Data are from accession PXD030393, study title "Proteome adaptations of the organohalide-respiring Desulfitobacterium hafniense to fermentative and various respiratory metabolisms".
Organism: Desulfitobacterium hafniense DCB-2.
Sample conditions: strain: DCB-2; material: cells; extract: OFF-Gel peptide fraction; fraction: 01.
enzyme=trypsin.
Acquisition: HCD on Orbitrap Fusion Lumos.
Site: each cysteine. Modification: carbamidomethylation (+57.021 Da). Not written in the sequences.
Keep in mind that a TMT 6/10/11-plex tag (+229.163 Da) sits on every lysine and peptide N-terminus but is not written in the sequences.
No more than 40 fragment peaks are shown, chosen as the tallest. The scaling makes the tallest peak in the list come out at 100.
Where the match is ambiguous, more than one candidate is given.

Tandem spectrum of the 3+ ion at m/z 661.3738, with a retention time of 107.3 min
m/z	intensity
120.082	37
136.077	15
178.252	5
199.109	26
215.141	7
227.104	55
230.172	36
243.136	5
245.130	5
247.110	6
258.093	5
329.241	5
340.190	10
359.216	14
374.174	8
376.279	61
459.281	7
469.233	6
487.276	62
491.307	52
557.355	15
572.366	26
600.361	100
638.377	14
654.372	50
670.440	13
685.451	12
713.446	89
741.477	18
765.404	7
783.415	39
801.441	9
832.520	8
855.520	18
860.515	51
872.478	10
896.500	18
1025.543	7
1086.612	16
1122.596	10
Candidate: EQLIFPEIEYDK (99%)
Elemental formula: C87[13C]8H146N16[15N]2O27 | Error: +9.2 ppm | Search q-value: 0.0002 | Protein match: Large ribosomal subunit protein uL5 (rplE, B8G1X8) | Organism: Desulfitobacterium hafniense
Interpreted peaks:
| m/z | ion |
|---|---|
| 120.082 | F immonium |
| 136.077 | Y immonium |
| 199.109 | PE-CO internal |
| 215.141 | EI-CO internal |
| 227.104 | PE internal |
| 230.172 | whole tag |
| 243.136 | EI internal |
| 245.130 | FP internal |
| 340.190 | PEI internal |
| 359.216 | b1 |
| 374.174 | FPE internal |
| 376.279 | y1 |
| 459.281 | a2 |
| 469.233 | PEIE internal |
| 487.276 | b2 |
| 491.307 | y2 |
| 572.366 | a3 |
| 600.361 | b3 |
| 654.372 | y3 |
| 685.451 | a4 |
| 713.446 | b4 |
| 765.404 | y4-H2O |
| 783.415 | y4 |
| 832.520 | a5 |
| 860.515 | b5 |
| 896.500 | y5 |
| 1025.543 | y6 |
| 1086.612 | b7 |
| 1122.596 | y7 |